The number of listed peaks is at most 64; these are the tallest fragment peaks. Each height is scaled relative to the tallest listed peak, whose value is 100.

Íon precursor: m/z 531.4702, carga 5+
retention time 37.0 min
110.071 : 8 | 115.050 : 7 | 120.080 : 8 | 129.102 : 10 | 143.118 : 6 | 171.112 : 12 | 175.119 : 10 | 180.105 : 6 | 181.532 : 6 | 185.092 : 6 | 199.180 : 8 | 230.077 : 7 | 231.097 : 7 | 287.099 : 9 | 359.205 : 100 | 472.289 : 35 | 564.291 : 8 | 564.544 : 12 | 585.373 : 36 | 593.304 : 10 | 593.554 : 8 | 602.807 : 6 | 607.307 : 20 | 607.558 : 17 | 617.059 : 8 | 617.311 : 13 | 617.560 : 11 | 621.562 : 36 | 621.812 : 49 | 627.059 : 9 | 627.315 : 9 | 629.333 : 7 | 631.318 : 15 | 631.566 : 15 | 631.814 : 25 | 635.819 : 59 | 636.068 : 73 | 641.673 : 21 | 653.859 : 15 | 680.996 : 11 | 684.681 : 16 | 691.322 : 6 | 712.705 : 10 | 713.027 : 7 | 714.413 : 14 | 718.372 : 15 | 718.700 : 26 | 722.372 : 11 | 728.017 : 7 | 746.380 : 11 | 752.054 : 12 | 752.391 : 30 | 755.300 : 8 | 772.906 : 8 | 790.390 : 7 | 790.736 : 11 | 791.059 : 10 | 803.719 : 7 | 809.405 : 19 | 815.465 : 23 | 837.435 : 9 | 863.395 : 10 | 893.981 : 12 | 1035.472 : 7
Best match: IGGGDTTEHIQTHFESKTELLPSR (confidence 99%)
PTMs: none; Elemental formula: C114H181N33O40; Cleavages seen: 16 of 23; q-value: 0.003; Source protein: AT-rich interactive domain-containing protein 1A (ARID1A, O14497); Organism: Homo sapiens; Measured neutral mass: 2652.315 Da; Residues whose order the peaks leave open: I1-G2, H9-Q11, F14-K17, P22-S23
Labelled peaks: imm(H) 110.071, imm(F) 120.080, a_2 143.118, b_2 171.112, y_1 175.119, y_3++ 180.105, int(GGD) 230.077, int(GGGD) 287.099, y_3 359.205, y_4 472.289, y_5 585.373, y_16+++ 641.673, y_11++ 653.859, y_17+++ 684.681, y_6 714.413, y_18+++ 718.372, y_12++ 722.372, b_20+++ 728.017, y_19+++ 752.054, y_19+++ 13C 752.391, y_13++ 772.906, y_20+++ 790.390, y_21+++ 809.405, y_7 815.465

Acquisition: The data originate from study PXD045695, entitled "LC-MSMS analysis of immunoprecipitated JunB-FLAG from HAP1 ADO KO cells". Origin (species): Homo sapiens. The sample was digested using trypsin. Fragmentation was carried out by HCD, with Orbitrap Eclipse as the instrument.